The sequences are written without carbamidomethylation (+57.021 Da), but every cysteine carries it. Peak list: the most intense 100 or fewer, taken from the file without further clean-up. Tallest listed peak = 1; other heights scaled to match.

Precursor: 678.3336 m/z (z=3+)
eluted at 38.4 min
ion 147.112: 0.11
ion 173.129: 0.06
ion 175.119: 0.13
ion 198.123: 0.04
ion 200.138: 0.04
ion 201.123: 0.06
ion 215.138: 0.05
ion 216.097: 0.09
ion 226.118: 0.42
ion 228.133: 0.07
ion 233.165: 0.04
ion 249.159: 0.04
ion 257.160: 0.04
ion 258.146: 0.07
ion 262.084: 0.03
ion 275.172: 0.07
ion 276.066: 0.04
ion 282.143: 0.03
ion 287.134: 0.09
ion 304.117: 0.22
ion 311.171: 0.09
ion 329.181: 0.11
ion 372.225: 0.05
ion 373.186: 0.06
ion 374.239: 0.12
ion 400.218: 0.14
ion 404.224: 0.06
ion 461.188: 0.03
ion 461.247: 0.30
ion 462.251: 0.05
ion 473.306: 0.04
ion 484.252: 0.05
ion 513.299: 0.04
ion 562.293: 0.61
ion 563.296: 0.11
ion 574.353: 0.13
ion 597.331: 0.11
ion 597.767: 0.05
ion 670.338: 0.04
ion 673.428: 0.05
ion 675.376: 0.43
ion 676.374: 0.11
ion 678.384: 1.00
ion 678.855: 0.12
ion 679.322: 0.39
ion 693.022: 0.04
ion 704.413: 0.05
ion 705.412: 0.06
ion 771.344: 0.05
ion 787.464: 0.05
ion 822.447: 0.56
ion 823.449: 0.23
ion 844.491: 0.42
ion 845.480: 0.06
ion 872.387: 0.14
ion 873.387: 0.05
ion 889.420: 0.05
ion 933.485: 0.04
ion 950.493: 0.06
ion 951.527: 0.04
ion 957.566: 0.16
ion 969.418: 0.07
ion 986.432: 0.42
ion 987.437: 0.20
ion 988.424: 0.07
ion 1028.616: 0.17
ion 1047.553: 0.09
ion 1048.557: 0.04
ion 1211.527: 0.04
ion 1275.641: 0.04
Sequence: RPTEICDNPQFITGGATR, probability 0.99
Mods: only the fixed ones
Molecular formula: C85H137N27O29S
Calculated mass: 2031.9796 Da
Precursor error: -0.3 ppm
Matched intensity: 53%
Cleavages seen: 11 of 17
Order not shown by the fragments: R1-E4, C6-D7, G15-T17
Fragment matches:
175.119 y1
198.123 internal PQ-CO
215.138 internal IT
216.097 internal TGG
226.118 internal PQ
276.066 internal CD
287.134 internal TGGA
329.181 y7-H2O 2+
373.186 internal PQF
404.224 y4
461.247 y5
462.251 y5 iso1
484.252 b4
562.293 y6
563.296 y6 iso1
597.331 b5
597.767 b10-NH3 2+
675.376 y7
676.374 y7 iso1
822.447 y8
823.449 y8 iso1
872.387 b7
873.387 b7 iso1
933.485 y9-NH3
950.493 y9
969.418 b8-NH3
986.432 b8
987.437 b8 iso1
1047.553 y10
1048.557 y10 iso1
1211.527 b10
Probably mixed in: LSQALGNVTVVQK [z=2] - y1 147.112, b2 201.123, y2 275.172, y3 374.239, b4 400.218, y4 473.306, b5 513.299, y5 574.353, y7 787.464, y8 844.491, y9 957.566

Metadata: The sample comes from Bos taurus. Peptides were produced with trypsin as the protease. MS instrument: Q Exactive HF | fragmentation: HCD.